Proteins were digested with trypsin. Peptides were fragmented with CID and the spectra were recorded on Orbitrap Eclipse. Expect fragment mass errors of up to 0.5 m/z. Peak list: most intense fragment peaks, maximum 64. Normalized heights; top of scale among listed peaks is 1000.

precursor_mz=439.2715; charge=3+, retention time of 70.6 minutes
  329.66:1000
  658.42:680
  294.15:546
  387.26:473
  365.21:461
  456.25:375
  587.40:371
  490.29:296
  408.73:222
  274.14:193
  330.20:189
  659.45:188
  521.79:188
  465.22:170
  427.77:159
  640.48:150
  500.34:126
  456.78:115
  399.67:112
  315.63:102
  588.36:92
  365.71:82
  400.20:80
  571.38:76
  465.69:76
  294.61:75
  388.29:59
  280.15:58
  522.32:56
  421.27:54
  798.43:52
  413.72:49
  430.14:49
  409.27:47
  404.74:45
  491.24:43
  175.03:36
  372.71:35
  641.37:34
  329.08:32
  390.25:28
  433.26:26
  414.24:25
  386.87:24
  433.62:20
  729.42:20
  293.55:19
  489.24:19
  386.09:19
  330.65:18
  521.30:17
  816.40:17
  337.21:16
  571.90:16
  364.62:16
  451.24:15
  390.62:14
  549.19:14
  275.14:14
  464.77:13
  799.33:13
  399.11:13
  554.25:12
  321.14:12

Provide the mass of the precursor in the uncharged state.
The m/z less the proton mass (1.00728), all multiplied by 3, is 1314.793 Da.

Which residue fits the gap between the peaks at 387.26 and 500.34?
The interval measures 113.08 and matches leucine or isoleucine (L/I), residue mass 113.08.

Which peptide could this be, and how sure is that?
[+304.2071]-ANPAASLLVR
Probability correct: 99%

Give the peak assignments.
y1 (175.03) | y2 (274.14) | y5^2 (294.15) | y6^2 (329.66) | y7^2 or b5^2 (365.21) | y3 (387.26) | y3 13C (388.29) | b6-H2O^2 (399.67) | y8-H2O^2 (404.74) | b6^2 (408.73) | y8^2 (413.72) | b7-H2O^2 (456.25) | b7^2 (465.22) | b2 (490.29) | b2 13C (491.24) | y4 (500.34) | b8^2 (521.79) | b9^2 (571.38) | y5 (587.40) | y5 13C (588.36) | y6 or b4 (658.42) | b6-H2O (798.43) | b6-H2O 13C (799.33)

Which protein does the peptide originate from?
Tellurium resistance protein (KY5_6287, A0A291QIN6), residues 59 to 68.

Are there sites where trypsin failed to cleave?
None were missed.

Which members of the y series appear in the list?
y1, y2, y3, y4, y5, y6 and y8.